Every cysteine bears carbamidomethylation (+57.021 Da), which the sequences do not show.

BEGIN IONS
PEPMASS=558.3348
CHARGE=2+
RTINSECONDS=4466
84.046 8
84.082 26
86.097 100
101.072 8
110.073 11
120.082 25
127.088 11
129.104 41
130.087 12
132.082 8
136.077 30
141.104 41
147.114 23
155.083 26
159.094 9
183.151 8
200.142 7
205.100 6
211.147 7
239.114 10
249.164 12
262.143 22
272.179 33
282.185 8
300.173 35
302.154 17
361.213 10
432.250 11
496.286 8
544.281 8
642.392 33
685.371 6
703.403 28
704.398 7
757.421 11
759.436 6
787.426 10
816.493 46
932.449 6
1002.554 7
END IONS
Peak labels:
147.11  y1 +K
703.40  y7
816.49  y8 +L
300.17  b2 +IW
129.10  y1-H2O
130.09  y1-NH3
272.18  a2
84.05  Imm-E-H2O
84.08  Imm-K-NH3
86.10  Imm-L/I
159.09  Imm-W
Ranking: {"IWLGLSAVEK": "85%"}
Modified residues: none
Calculated monoisotopic mass: 1114.6386 Da
Error: +14.7 ppm
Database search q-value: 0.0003
Taxon: Homo sapiens
Neutral mass: 1114.655 Da
Peptide ends: one end was not made by the enzyme

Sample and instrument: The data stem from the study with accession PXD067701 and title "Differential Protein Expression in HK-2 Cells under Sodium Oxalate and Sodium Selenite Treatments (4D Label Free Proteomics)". This one is from Homo sapiens. Experimental condition: strain: HK-2; material: cells. Proteolytic enzyme: trypsin. Precursors were fragmented using HCD; instrument: Q Exactive.